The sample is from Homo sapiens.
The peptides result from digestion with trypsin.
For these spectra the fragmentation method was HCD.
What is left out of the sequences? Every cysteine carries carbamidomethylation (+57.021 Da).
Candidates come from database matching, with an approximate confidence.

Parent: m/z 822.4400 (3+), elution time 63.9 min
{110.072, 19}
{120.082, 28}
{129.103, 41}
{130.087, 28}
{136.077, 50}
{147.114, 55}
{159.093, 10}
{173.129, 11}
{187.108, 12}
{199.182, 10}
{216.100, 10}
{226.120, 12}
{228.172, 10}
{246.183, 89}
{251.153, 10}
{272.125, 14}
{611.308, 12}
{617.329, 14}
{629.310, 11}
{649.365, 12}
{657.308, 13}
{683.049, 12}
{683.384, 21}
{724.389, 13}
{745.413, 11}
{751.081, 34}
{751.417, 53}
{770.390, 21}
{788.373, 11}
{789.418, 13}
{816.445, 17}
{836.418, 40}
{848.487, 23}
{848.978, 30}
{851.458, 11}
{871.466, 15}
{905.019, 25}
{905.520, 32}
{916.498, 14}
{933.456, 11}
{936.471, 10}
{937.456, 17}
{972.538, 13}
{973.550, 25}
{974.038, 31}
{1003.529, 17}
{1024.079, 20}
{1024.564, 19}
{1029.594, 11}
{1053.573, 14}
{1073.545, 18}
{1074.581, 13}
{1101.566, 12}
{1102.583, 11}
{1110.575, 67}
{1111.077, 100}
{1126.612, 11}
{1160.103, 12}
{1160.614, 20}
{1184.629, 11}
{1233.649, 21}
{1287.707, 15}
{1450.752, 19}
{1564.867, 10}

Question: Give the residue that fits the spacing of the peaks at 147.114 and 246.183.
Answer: The interval measures 99.069 and matches valine (V), residue mass 99.068.

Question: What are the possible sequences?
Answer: VDGFTHLYTLILRPDLSYDVK 90%

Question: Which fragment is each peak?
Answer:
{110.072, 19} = immonium H
{120.082, 28} = immonium F
{129.103, 41} = y1-H2O
{130.087, 28} = y1-NH3
{136.077, 50} = immonium Y
{147.114, 55} = y1
{159.093, 10} = n/a
{173.129, 11} = n/a
{187.108, 12} = a2
{199.182, 10} = n/a
{216.100, 10} = n/a
{226.120, 12} = n/a
{228.172, 10} = y2-H2O
{246.183, 89} = y2
{251.153, 10} = internal HL
{272.125, 14} = b3
{611.308, 12} = y5
{617.329, 14} = n/a
{629.310, 11} = a6
{649.365, 12} = n/a
{657.308, 13} = b6
{683.049, 12} = n/a
{683.384, 21} = n/a
{724.389, 13} = y6
{745.413, 11} = n/a
{751.081, 34} = y19^3+
{751.417, 53} = y19^3+ isotope
{770.390, 21} = b7
{788.373, 11} = n/a
{789.418, 13} = y20^3+
{816.445, 17} = parent-H2O^3+
{836.418, 40} = n/a
{848.487, 23} = y14^2+
{848.978, 30} = n/a
{851.458, 11} = n/a
{871.466, 15} = b15^2+
{905.019, 25} = y15^2+
{905.520, 32} = y15^2+ isotope
{916.498, 14} = n/a
{933.456, 11} = b8
{936.471, 10} = y8
{937.456, 17} = n/a
{972.538, 13} = n/a
{973.550, 25} = y16^2+
{974.038, 31} = n/a
{1003.529, 17} = n/a
{1024.079, 20} = y17^2+
{1024.564, 19} = n/a
{1029.594, 11} = n/a
{1053.573, 14} = n/a
{1073.545, 18} = n/a
{1074.581, 13} = y9-H2O
{1101.566, 12} = b19-H2O^2+
{1102.583, 11} = n/a
{1110.575, 67} = b19^2+
{1111.077, 100} = b19^2+ isotope
{1126.612, 11} = n/a
{1160.103, 12} = b20^2+
{1160.614, 20} = b20^2+ isotope
{1184.629, 11} = n/a
{1233.649, 21} = n/a
{1287.707, 15} = n/a
{1450.752, 19} = n/a
{1564.867, 10} = n/a